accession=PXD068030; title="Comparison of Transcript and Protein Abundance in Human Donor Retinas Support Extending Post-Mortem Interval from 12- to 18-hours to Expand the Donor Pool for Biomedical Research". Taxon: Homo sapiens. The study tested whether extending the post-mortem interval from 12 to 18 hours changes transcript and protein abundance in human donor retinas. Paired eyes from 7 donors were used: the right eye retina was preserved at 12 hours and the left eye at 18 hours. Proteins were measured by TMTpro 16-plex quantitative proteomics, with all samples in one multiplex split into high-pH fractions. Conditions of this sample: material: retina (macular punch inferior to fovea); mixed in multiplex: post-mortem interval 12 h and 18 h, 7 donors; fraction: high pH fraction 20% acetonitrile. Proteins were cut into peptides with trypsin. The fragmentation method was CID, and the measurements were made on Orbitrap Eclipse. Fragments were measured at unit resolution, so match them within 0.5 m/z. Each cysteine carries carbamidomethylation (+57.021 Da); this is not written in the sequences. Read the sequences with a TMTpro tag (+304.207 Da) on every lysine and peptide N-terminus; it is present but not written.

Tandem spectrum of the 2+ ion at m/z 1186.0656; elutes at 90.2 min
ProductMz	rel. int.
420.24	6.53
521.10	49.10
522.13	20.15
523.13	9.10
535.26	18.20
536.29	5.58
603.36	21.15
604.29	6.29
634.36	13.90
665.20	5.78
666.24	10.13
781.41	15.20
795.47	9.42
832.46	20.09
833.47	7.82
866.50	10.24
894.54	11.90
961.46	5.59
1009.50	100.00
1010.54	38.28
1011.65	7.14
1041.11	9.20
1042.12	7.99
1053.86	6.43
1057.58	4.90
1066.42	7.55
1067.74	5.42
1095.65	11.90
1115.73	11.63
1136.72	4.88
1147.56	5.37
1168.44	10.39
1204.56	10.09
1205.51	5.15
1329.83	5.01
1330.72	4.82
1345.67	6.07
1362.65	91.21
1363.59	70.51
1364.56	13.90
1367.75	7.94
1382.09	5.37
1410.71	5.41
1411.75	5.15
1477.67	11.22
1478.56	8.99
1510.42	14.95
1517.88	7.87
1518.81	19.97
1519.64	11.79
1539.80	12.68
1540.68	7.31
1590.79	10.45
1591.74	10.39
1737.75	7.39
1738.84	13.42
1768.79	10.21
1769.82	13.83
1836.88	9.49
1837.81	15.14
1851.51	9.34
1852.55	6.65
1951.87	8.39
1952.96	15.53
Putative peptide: DDVFLDGTGWEGGDEWIR (firm, 99%)
Calculated monoisotopic mass: 2370.1089 Da | Precursor mass error: +3.3 ppm | Bond coverage: 12 of 17 | Protein match: Late secretory pathway protein AVL9 homolog (AVL9, Q8NBF6) | Location: 489-506 | Species: Homo sapiens | Neutral mass: 2370.117 Da
Ion assignments: 1009.50 (b6); 1362.65 (y12); 1363.59 (y12 M+1); 1010.54 (b6 M+1); 603.36 (y4); 832.46 (y7); 535.26 (b2); 781.41 (b4); 634.36 (b3); 1769.82 (b14 M+1); 1539.80 (b11); 894.54 (b5); 1477.67 (y13); 1590.79 (y14); 1591.74 (y14 M+1); 866.50 (a5); 1768.79 (b14); 1204.56 (y10); 1836.88 (y16); 1478.56 (y13 M+1); 1951.87 (y17); 833.47 (y7 M+1); 1066.42 (b7); 1737.75 (y15); 1540.68 (b11 M+1); 420.24 (b1); 604.29 (y4 M+1); 1345.67 (y12-NH3); 961.46 (y8); 536.29 (b2 M+1); 1410.71 (b10); 1147.56 (y9); 1205.51 (y10 M+1); 1411.75 (b10 M+1)